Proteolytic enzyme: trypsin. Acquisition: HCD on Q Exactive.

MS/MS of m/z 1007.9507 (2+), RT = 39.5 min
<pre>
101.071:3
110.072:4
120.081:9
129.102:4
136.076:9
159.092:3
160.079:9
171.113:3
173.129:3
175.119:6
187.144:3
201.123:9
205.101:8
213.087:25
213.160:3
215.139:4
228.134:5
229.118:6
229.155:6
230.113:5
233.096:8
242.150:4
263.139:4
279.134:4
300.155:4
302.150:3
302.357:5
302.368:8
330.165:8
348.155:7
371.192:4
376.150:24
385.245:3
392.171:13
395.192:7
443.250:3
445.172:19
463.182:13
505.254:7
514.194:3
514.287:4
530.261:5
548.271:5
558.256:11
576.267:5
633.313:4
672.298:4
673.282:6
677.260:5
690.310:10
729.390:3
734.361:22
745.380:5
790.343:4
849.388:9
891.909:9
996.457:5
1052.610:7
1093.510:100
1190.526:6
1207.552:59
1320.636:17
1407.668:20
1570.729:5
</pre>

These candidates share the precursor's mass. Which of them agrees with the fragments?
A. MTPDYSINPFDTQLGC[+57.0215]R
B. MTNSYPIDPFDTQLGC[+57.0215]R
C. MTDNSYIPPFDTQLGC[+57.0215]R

A = MTPDYSINPFDTQLGC[+57.0215]R.

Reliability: high, 99%
Marked peaks: Q immonium 101.071, F immonium 120.081, Y immonium 136.076, internal-LG 171.113, internal-SI-28 173.129, y1 175.119, internal-SI 201.123, a2 205.101, internal-PD 213.087, internal-IN 228.134, internal-TQ 230.113, b2 233.096, internal-QL 242.150, a3 302.150, internal-PDY 376.150, y3 392.171, b4 445.172, internal-PDYS 463.182, y4 505.254, internal-PDYSI 576.267, y5 633.313, b6-18 677.260, internal-PDYSIN 690.310, y6 734.361, b7-18 790.343, y7 849.388, y15^2 891.909, y8 996.457, y9 1093.510, y10-17 1190.526, y10 1207.552, y11 1320.636, y12 1407.668, y13 1570.729